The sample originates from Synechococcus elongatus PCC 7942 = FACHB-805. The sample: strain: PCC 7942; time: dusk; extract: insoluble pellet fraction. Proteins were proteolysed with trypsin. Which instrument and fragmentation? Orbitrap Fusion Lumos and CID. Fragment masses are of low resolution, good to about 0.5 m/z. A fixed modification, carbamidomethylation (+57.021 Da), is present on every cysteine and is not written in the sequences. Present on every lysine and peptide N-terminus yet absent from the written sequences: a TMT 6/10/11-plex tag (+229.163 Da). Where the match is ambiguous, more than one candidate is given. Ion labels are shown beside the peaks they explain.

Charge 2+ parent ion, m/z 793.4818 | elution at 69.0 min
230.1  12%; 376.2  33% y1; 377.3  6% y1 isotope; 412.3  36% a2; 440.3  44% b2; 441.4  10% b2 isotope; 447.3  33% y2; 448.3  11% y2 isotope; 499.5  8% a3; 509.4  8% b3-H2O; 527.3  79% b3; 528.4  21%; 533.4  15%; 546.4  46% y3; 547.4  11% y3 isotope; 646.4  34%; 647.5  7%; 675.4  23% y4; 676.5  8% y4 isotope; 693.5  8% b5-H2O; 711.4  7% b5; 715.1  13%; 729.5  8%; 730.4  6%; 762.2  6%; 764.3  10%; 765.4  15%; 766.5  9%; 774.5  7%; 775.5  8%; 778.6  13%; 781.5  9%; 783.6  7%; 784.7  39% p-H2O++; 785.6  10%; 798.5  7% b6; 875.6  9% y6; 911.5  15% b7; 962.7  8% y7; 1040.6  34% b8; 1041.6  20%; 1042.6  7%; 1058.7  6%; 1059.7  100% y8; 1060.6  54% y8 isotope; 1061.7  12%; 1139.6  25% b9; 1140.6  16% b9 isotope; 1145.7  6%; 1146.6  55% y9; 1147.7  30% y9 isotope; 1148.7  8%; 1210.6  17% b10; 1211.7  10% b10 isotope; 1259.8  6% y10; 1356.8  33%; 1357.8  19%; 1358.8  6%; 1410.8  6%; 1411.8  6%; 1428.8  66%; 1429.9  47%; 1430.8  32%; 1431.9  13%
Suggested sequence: PISPSSIEVAK
How sure: 0.99
Chemical formula: C66[13C]8H126N14[15N]2O21 | Calculated mass: 1584.9493 Da | Protein match: Uncharacterized protein (Synpcc7942_1674, Q31ML5) | Observed mass: 1584.949 Da | Stretches of unproven order: none